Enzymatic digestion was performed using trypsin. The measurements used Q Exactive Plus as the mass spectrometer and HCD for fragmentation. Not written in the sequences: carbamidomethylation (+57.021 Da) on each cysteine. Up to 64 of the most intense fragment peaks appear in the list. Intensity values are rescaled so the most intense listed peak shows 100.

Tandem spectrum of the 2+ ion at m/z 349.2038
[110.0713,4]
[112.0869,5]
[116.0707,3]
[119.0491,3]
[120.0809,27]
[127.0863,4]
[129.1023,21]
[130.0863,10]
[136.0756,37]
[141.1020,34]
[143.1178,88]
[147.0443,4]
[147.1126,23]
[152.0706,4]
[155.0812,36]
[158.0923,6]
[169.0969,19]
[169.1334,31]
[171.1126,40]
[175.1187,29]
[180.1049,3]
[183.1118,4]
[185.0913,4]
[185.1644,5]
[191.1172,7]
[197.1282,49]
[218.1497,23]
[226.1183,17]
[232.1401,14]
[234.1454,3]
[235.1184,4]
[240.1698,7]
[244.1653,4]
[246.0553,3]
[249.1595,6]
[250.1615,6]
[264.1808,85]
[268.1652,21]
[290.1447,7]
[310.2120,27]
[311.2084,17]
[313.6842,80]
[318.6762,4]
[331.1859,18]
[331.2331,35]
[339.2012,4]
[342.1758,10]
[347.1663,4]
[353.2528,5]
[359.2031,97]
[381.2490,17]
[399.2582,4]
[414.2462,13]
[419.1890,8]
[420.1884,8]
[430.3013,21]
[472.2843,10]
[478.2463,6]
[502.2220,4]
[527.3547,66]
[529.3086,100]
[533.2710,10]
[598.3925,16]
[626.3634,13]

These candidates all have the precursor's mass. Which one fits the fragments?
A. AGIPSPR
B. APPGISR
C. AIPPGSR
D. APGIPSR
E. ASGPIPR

D
Looking at matched b and y ions, we get 5 for A, 5 for B, 3 for C, 9 for D and 3 for E.

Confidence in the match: 95%
Annotated peaks: {"112.0869": "immonium R-NH3", "141.1020": "a2+", "158.0923": "y1-NH3+", "169.0969": "b2+", "175.1187": "y1+", "226.1183": "b3+", "311.2084": "a4+", "313.6842": "y6++", "339.2012": "b4+", "342.1758": "y3-NH3+", "359.2031": "y3+", "472.2843": "y4+", "529.3086": "y5+", "626.3634": "y6+"}
Another precursor seems to contribute: VAPVIAK (2+, m/z 349.23): y1+ 147.1126, b2+ 171.1126, y2+ 218.1497, b3+ 268.1652, y3+ 331.2331, y4+ 430.3013, y5+ 527.3547, y6+ 598.3925